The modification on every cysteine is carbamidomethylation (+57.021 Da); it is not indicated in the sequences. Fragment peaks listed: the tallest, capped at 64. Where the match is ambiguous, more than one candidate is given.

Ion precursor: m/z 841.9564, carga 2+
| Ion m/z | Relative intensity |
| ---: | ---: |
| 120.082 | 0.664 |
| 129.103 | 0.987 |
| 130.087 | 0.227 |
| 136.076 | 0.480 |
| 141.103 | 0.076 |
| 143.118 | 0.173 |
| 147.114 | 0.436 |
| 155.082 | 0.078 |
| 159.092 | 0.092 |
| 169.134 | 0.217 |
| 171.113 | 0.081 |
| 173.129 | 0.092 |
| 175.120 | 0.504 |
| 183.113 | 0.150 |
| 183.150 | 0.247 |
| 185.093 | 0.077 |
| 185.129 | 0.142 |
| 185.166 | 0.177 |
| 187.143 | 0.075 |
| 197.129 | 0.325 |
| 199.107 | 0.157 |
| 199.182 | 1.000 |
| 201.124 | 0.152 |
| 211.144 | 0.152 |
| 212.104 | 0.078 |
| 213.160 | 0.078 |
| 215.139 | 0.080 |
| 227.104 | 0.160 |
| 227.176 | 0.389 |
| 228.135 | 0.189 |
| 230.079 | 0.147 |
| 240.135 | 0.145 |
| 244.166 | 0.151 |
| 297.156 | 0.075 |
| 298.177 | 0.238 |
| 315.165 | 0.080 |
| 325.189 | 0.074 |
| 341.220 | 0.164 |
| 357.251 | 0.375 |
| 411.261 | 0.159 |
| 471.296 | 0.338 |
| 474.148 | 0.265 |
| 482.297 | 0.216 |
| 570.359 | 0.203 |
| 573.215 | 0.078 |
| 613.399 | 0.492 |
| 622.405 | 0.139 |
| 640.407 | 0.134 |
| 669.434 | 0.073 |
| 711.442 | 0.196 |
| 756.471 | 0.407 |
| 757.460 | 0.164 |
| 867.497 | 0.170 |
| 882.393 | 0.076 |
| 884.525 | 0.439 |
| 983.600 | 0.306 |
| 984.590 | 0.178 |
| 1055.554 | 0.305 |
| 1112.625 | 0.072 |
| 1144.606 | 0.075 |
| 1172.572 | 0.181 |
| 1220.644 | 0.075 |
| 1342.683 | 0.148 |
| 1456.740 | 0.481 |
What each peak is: 147.114 [y1 +K], 357.251 [y3 +PI], 471.296 [y4 +N], 570.359 [y5 +V], 669.434 [y6 +V], 756.471 [y7 +S], 884.525 [y8 +Q], 983.600 [y9 +V], 1112.625 [y10 +E], 1342.683 [y12 +S[Formyl]D], 1456.740 [y13 +N], 227.176 [b2 +II], 341.220 [b3 +N], 129.103 [y1-18], 130.087 [y1-17], 867.497 [y8-17], 199.182 [a2], 325.189 [int. NPI], 474.148 [int. NS[Formyl]DE]
Possible sequences:
1) IINS[Formyl]DEVQSVVNPIK (confidence 0.90)
PTMs: formylation on S4
Formula: C73H123N19O26
Mass error: +5.7 ppm
Cleavages seen: 11 of 14
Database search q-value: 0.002
Neutral mass: 1681.898 Da
Order not shown by the fragments: S4-D5, P13-I14

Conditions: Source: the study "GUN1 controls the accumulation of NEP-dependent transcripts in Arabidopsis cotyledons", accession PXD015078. Origin (species): Arabidopsis thaliana. Conditions of this sample: strain: Col-0; genotype: wild type; material: seedlings (cotyledons); treatment: none (no lincomycin); time: 6 days after sowing; extract: soluble protein fraction. Enzyme: trypsin. The instrument in this experiment was Q Exactive.